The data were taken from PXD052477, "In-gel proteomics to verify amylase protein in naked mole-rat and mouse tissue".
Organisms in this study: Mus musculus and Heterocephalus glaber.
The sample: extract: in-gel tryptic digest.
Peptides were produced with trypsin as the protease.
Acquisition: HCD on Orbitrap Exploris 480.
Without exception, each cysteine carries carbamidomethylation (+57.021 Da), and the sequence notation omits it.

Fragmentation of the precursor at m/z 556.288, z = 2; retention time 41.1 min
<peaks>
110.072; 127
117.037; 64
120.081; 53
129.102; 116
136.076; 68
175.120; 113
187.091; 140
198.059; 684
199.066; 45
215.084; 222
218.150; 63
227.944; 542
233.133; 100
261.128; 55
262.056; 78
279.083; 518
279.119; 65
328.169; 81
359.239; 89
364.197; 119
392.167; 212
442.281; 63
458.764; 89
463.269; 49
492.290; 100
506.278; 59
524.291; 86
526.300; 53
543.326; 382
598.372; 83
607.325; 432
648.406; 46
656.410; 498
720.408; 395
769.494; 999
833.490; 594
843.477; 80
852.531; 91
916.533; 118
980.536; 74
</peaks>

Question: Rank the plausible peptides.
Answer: MM(+15.99)LLTM(+15.99)IAR [probable]; or M(+15.99)MLLTM(+15.99)IAR [outside chance]

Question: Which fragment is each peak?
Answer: 175.12 [y1]; 215.08 [b2-CH4SO]; 279.08 [b2]; 328.17 [b3-CH4SO]; 359.24 [y3]; 392.17 [b3]; 442.28 [y4-CH4SO]; 506.28 [y4]; 524.29 [precursor-CH4SO 2+]; 543.33 [y5-CH4SO]; 607.33 [y5]; 656.41 [y6-CH4SO]; 720.41 [y6]; 769.49 [y7-CH4SO]; 833.49 [y7]; 916.53 [y8-CH4SO]; 980.54 [y8]

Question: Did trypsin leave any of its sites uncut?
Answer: No site was missed.

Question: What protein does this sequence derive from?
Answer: Vesicle-trafficking protein SEC22b (GW7_13757, G5AW15, Heterocephalus glaber), residues 1 to 9; the same sequence is also encoded elsewhere (other genes: 1).

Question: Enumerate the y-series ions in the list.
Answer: y1, y3, y4, y5, y6, y7 and y8.